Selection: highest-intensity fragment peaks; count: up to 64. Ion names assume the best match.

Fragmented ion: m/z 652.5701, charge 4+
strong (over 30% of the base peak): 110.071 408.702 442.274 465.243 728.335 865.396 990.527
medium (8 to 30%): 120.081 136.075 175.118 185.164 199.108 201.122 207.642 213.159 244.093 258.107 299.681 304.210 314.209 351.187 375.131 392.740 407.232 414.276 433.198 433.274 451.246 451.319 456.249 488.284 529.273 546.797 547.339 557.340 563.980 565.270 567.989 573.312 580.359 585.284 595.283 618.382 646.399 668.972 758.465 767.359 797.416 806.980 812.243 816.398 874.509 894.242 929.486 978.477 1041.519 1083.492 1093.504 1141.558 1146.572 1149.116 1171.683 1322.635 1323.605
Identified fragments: immonium H at 110.071, immonium F at 120.081, immonium Y at 136.075, y1+ at 175.118, int. VT at 201.122, int. QD at 244.093, int. QE at 258.107, b3++ at 351.187, int. MQD at 375.131, b4++ at 408.702, a1+ at 414.276, y6++ at 433.198, b1+ at 442.274, b5++ at 465.243, b6++ at 529.273, y4+ at 565.270, b2+ at 573.312, b7-NH3++ at 585.284, y5+ at 728.335, y12-NH3++ at 767.359, b4+ at 816.398, y6+ at 865.396, b5+ at 929.486, y7+ at 978.477, y17++ at 1083.492, y8+ at 1093.504
What it could be: {"[TMTpro]-HMQDLQEVTQDLHYENFR": "confident"}
Molecular formula: C107[13C]7H172N30[15N]2O36S | Calculated monoisotopic mass: 2606.2508 Da | Explained intensity: 53% | Bond coverage: 12 of 17 | Protein match: Septin-2 (SEPTIN2, Q15019) | Order not fixed by the main ion series: E7-Q10, E15-F17

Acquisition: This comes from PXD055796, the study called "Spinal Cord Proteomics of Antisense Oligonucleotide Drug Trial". Taxonomy: Homo sapiens. Experimental condition: run type: fraction series; material: spinal cord tissue; extract: high-pH reversed-phase peptide fraction; fraction: 57. Proteolytic enzyme: trypsin. Run on Orbitrap Astral, fragmented with HCD.